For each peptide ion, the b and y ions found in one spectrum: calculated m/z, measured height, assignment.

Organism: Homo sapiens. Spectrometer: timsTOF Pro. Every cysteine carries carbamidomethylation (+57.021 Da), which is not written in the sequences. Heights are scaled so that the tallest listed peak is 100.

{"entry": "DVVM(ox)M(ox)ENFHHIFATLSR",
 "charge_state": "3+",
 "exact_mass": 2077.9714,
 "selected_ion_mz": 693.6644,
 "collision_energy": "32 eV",
 "peak_mz": [215.103,262.151,314.171,375.235,461.206,472.769,476.283,541.299,547.320,608.242,614.833,636.760,671.854,693.302,694.388,736.376,737.284,807.472,809.893,851.327,883.411,932.945,944.531,998.396,1081.590,1471.744],
 "RelativeIntensity": [64,34,46,22,31,100,53,32,40,40,28,99,60,46,72,38,46,41,31,24,68,46,17,18,36,41],
 "annotation": ["b2","y2","b3","y3","b4","y8²⁺","y4","y9²⁺","y5","b5","y10²⁺","b10²⁺","y11²⁺","b11²⁺","y6","y12²⁺","b6","y7","y13²⁺","b7","y14²⁺","y15²⁺","y8","b8","y9","y12"]}

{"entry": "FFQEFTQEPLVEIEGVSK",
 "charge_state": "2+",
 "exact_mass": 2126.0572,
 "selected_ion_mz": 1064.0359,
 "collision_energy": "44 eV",
 "peak_mz": [295.144,390.235,423.203,519.277,552.245,632.361,699.314,761.404,800.361,860.472,928.420,973.556,1057.463,1070.609,1199.652,1267.599,1327.710,1428.758,1704.869],
 "RelativeIntensity": [42,100,52,24,56,30,63,63,24,15,37,14,45,52,37,25,15,41,7],
 "annotation": ["b2","y4","b3","y5","b4","y6","b5","y7","b6","y8","b7","y9","b8","y10","y11","b10","y12","y13","y15"]}

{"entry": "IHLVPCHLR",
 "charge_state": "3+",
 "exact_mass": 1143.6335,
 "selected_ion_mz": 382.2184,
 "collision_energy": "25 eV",
 "peak_mz": [251.150,288.203,341.676,364.234,425.262,585.293,682.345,781.414],
 "RelativeIntensity": [43,81,92,9,16,56,100,54],
 "annotation": ["b2","y2","y5²⁺","b3","y3","y4","y5","y6"]}

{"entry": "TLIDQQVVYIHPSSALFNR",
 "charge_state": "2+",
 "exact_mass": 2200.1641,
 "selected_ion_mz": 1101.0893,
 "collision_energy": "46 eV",
 "peak_mz": [436.230,549.314,571.309,620.352,699.367,798.436,891.468,897.504,1028.527,1060.567,1141.611,1173.651,1304.675,1310.710,1403.743],
 "RelativeIntensity": [56,49,80,100,62,33,67,27,59,24,44,35,47,44,50],
 "annotation": ["y3","y4","b5","y5","b6","b7","y8","b8","y9","b9","y10","b10","y11","b11","y12"]}